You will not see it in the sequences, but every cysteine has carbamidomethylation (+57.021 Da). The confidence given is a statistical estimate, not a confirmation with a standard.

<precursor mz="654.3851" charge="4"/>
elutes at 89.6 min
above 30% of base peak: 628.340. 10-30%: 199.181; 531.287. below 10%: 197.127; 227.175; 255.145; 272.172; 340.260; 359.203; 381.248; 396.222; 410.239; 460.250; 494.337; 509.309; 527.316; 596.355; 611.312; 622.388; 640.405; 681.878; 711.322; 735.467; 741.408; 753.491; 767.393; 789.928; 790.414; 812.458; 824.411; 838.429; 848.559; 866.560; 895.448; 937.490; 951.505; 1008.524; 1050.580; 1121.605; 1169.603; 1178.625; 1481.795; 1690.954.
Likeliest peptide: LLLTAGALLLGPPSKDELALPATSPR, confident
Mods: none | Molecular formula: C119H204N30O35 | Calculated monoisotopic mass: 2613.5105 Da | Error: +0.3 ppm | Matched intensity: 77% | Cleavages seen: 14 of 25 | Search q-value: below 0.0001 | Source protein: Pantetheine-phosphate adenylyltransferase family protein (SMACR_07437, A0A8S8ZP80) | Protein positions: 268-293 | Observed mass: 2613.511 Da | Order not shown by the fragments: T4-A7, L10-G11, P13-K15, D16-L18, A19-L20, P25-R26
Peak assignments:
y6 628.340
y5 531.287
a2 199.181
y4 460.250
b2 227.175
b8 753.491
b7-18 622.388
y15(2+) 789.928
b7 640.405
b9 866.560
y14(2+) 741.408
y8 812.458
b8-18 735.467
y2-17 255.145
internal LLGP 381.248
y11 1169.603
b3 340.260
y3 359.203
b9-18 848.559
internal PPSK 410.239
y6-17 611.312
b5-18 494.337
y2 272.172
y14 1481.795

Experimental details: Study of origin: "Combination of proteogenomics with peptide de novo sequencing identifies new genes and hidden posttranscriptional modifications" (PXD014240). Sample from Sordaria macrospora. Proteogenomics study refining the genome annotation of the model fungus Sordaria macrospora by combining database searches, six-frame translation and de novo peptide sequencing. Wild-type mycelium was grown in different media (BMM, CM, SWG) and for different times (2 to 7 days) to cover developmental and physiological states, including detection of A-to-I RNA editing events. Recorded for this sample: strain: R19027 (wild type); genotype: wild type; genome: PRJNA391581; material: mycelium; time: 7 days; medium: BMM liquid medium; method: trypsin digestion, pH 8. The digest was prepared with trypsin.